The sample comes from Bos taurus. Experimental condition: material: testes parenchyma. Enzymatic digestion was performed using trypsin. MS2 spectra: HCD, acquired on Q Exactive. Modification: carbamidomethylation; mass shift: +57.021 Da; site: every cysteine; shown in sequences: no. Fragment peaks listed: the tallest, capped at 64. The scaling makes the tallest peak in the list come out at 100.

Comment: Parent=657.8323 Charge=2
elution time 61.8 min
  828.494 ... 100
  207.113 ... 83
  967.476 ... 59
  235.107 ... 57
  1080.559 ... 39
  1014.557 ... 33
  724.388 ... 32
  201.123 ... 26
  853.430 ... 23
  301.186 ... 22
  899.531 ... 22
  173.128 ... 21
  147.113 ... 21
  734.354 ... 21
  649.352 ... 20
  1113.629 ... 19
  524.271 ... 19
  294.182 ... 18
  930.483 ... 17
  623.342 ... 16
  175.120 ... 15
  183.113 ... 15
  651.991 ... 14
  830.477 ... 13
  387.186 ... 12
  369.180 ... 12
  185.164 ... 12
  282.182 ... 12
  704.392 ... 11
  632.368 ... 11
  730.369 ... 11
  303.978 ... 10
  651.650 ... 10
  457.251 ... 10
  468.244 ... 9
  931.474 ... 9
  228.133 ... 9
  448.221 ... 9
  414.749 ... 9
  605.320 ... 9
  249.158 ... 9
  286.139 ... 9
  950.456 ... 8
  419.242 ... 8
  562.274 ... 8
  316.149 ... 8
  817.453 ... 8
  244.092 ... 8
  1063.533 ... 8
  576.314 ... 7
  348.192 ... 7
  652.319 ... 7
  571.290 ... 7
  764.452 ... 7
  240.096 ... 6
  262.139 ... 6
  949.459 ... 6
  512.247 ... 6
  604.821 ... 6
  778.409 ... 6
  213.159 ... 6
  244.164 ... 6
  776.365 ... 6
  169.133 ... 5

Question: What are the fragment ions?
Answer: 147.113 y1 +K, 294.182 y2 +F, 524.271 y4 +TE, 623.342 y5 +V, 724.388 y6 +T, 853.430 y7 +E, 967.476 y8 +N, 1080.559 y9 +L, 235.107 b2 +AY, 348.192 b3 +L, 949.459 y8-H2O, 950.456 y8-NH3, 1063.533 y9-NH3, 207.113 a2

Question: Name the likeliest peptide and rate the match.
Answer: AYLNETVTEFK (confidence 99%)